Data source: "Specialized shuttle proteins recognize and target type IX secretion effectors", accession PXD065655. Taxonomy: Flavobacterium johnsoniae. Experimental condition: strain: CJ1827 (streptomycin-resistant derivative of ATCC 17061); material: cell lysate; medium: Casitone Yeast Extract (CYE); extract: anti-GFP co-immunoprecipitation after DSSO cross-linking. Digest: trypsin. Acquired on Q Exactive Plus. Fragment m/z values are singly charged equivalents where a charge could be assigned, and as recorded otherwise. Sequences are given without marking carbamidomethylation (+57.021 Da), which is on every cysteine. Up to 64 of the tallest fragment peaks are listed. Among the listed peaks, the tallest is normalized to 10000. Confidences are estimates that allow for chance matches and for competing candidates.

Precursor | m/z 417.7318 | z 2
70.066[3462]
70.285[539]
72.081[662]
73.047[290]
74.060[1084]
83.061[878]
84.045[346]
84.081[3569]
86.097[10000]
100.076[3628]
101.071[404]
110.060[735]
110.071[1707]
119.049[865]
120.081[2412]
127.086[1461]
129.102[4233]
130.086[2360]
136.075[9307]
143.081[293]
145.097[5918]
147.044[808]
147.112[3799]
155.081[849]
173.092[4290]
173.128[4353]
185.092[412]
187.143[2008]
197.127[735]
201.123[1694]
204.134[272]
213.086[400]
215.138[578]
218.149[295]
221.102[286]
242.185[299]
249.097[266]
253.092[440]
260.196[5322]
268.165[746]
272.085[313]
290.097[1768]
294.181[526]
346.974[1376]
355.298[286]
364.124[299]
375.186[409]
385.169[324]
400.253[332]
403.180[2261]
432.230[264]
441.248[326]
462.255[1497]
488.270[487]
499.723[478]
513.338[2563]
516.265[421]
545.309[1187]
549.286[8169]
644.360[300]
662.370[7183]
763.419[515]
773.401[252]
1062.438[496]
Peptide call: ATLSSDIK (0.99)
Modified residues: none
Intensity explained: 65%
Cleavages seen: 6 of 7
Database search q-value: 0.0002
Neutral mass: 833.449 Da
Annotation: y1 147.112 | y2 260.196 | y4 462.255 | y5 549.286 | y6 662.370 | y7 763.419 | b2 173.092 | y1-H2O 129.102 | y1-NH3 130.086 | y2-H2O 242.185 | y6-H2O 644.360 | b2-H2O 155.081 | b3-H2O 268.165 | a2 145.097 | internal-LS-CO 173.128 | internal-TL-CO 187.143 | internal-TL-H2O 197.127 | internal-LS 201.123 | internal-TL 215.138 | internal-SSD-H2O 272.085 | internal-SSD 290.097 | internal-LSSD 403.180 | Imm-T 74.060 | Imm-K-NH3 84.081 | Imm-L/I 86.097